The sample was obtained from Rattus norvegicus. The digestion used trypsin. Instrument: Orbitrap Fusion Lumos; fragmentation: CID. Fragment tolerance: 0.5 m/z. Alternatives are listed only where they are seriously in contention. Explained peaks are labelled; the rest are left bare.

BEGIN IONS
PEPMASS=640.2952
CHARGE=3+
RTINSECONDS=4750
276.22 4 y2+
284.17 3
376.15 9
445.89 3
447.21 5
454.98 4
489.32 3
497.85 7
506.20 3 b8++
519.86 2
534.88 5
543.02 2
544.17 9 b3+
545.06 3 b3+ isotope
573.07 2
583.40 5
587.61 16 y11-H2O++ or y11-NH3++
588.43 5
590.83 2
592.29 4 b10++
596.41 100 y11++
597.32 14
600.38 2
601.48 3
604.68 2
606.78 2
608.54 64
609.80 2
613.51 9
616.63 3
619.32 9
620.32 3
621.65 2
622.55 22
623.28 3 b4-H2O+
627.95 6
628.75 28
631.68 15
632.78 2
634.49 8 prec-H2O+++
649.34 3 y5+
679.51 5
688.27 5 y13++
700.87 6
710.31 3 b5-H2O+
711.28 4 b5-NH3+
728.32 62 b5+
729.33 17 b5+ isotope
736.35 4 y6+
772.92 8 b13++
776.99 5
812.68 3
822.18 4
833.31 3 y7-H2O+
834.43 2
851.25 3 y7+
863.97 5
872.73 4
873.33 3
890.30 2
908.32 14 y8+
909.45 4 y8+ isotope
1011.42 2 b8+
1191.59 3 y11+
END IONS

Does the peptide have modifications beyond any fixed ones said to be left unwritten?
Yes, the peptide carries a TMT 6/10/11-plex tag on the N-terminus and carbamidomethylation on C13.

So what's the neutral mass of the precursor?
A neutral mass of 1917.864 Da follows from (m/z − 1.00728) × 3.

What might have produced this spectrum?
1. [+229.1629]-ANEPSPGEGDSNC[+57.0215]VTR: very high

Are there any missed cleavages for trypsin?
Missed cleavages: none.

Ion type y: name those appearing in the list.
y2, y5, y6, y7, y8, y11 and y13.

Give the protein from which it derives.
Ceruloplasmin (Cp, P13635), residues 161 to 176.